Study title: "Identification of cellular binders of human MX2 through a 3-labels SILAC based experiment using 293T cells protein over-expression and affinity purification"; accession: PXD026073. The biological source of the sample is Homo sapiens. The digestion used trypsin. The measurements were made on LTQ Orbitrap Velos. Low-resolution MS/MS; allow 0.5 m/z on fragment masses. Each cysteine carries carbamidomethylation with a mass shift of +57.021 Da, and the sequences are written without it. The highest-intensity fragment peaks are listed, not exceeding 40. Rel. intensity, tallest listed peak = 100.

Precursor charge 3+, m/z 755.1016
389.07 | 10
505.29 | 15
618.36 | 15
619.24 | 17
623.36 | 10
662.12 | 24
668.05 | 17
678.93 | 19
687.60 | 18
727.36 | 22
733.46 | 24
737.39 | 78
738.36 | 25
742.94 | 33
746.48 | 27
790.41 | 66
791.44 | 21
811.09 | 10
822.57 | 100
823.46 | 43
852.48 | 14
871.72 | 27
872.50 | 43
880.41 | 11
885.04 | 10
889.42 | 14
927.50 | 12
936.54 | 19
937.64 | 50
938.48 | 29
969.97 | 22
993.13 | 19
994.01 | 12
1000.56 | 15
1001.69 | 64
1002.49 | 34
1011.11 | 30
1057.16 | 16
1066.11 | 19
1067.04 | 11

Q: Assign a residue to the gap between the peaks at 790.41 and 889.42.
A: The gap amounts to 99.01; the matching residue is valine (V) at residue mass 99.07.

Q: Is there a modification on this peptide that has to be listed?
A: Yes, modified as follows: a SILAC label on K8 and a SILAC label on K20.

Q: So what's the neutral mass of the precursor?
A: A neutral mass of 2262.283 Da follows from (m/z − 1.00728) × 3.

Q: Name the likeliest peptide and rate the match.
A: EILDTALK[+4.0251]EIDEVGDLLQLK[+4.0251] (99%)

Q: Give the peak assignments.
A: 505.29 y4; 618.36 y5; 623.36 b11(2+); 678.93 b12-H2O(2+); 733.46 y6; 737.39 b13(2+); 790.41 y7; 791.44 y7+i; 811.09 y14(2+); 880.41 b16(2+); 889.42 y8; 927.50 b17-H2O(2+); 936.54 b17(2+); 1011.11 y18(2+); 1057.16 b19(2+)

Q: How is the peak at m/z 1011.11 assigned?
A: The ion observed at m/z 1011.11 is y18(2+). It represents the last 18 residues (LDTALKEIDEVGDLLQLK), charge 2+.

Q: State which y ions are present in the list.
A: y4, y5, y6, y7, y8, y14 and y18.

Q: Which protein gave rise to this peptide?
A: Serine palmitoyltransferase 2 (SPTLC2, O15270), residues 519 to 538.